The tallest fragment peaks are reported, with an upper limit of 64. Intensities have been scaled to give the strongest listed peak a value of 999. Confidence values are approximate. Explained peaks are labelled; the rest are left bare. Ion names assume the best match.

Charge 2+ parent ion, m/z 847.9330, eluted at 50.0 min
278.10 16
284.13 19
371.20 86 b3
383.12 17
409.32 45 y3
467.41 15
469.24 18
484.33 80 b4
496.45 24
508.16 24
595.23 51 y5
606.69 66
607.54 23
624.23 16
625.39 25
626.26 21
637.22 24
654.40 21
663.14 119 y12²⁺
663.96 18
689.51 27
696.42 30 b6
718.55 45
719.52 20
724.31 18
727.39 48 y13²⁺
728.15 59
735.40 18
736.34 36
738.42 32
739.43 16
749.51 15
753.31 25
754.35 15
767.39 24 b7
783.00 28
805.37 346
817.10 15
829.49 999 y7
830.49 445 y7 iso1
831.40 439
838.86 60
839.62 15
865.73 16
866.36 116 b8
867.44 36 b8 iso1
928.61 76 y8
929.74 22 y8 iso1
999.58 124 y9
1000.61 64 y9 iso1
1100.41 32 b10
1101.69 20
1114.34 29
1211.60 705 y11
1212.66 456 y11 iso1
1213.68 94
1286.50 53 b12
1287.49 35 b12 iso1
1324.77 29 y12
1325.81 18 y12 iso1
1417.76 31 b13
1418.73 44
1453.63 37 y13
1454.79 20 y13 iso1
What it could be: {"LQELPDAVPHGEMPR(+6.02)": "99%"}
Modified residues: a heavy SILAC label on R15; Formula: C67[13C]6H117N21O23S; Explained intensity: 68%; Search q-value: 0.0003; From protein: DNA replication licensing factor MCM5 (Mcm5, P49718); Location: 229-243; Order not fixed by the main ion series: L1-Q2, P5-D6, P9-H10, G11-E12, P14-R15

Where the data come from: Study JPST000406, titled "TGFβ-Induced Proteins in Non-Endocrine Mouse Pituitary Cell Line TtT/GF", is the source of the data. Derived from Mus musculus. Conditions of this sample: strain: TtT/GF; material: cultured cells; silac mix: vehicle (light) and SB431542 TGFβ receptor I inhibitor (heavy); fraction: fraction 4. The enzyme used for digestion was trypsin. Note that the instrument was LTQ Orbitrap. Fragments were measured at unit resolution, so match them within 0.5 m/z.